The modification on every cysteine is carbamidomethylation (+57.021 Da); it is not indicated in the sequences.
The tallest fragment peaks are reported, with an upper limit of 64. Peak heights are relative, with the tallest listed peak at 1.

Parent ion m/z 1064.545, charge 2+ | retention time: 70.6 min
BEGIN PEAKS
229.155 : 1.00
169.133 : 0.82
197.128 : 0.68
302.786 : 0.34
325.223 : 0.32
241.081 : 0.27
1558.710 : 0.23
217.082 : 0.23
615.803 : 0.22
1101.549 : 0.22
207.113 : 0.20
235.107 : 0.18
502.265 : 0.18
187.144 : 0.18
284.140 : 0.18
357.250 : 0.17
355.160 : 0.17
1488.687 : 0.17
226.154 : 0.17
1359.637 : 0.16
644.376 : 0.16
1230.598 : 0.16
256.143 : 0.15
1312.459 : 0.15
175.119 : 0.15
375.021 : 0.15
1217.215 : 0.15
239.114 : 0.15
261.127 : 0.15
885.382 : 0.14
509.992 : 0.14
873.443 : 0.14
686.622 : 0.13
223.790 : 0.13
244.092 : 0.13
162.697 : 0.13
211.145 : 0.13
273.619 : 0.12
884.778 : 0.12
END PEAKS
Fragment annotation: 229.155 -> y2+ +PL, 357.250 -> y3+ +K, 226.154 -> b2+ +KP, 644.376 -> b6+, 873.443 -> b8+ +ND, 1101.549 -> b10+ +VE, 1230.598 -> b11+ +E, 615.803 -> b11++, 1359.637 -> b12+ +E, 1488.687 -> b13+ +E, 211.145 -> y2-H2O+, 1558.710 -> b14-NH3+, 325.223 -> int(PVK)
Ranked matches:
1) KPASFLNDVEEEESPVKPL	high, 99%
Modified residues: none; Theoretical neutral mass: 2127.0736 Da; Bond coverage: 9 of 18; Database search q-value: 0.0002; Organism: Saccharomyces cerevisiae; Precursor neutral mass: 2127.075 Da; Termini: one end was not made by the enzyme

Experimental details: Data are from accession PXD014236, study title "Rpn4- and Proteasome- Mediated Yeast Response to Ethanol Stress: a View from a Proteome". Sample species: Saccharomyces cerevisiae. Conditions of this sample: medium: YPD. Protease used: trypsin. The mass spectrometer used for acquisition was Q Exactive HF.